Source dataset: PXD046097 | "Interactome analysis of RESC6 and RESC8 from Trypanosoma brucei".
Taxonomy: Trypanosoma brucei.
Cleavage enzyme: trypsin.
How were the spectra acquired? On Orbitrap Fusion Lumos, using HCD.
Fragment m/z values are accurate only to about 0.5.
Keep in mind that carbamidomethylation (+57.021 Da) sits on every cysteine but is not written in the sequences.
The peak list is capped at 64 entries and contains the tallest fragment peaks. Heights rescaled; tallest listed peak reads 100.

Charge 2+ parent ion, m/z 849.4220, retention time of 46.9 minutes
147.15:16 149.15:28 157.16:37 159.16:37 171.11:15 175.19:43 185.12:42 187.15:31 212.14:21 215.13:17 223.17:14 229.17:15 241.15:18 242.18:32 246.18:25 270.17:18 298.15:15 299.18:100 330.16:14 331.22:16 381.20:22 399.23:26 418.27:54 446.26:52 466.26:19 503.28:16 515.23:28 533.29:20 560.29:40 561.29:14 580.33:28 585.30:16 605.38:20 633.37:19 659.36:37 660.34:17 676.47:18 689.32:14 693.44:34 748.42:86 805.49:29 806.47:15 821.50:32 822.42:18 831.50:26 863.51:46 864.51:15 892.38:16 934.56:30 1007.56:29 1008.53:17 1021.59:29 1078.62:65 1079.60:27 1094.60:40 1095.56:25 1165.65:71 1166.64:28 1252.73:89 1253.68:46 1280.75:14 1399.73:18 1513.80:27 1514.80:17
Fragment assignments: 147.15 is y1 | 229.17 is b2 | 246.18 is y2 | 418.27 is y8++ | 446.26 is y4 | 503.28 is y10++ | 533.29 is y5 | 693.44 is b6 | 748.42 is y7 | 863.51 is b8 | 864.51 is b8 iso1 | 1165.65 is b11 | 1166.64 is b11 iso1 | 1252.73 is b12 | 1253.68 is b12 iso1
Call: EVVSDYVASSQSAEVK [strong]
Molecular formula: C72H116N18O29 | Calculated monoisotopic mass: 1696.8156 Da | Precursor error: +8.2 ppm | Matched intensity: 32% | Cleavages seen: 8 of 15 | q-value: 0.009 | Species: Trypanosoma brucei | Measured neutral mass: 1696.829 Da | Stretches of unproven order: E1-V2, V3-Y6, V7-A8, S10-Q11, A13-E14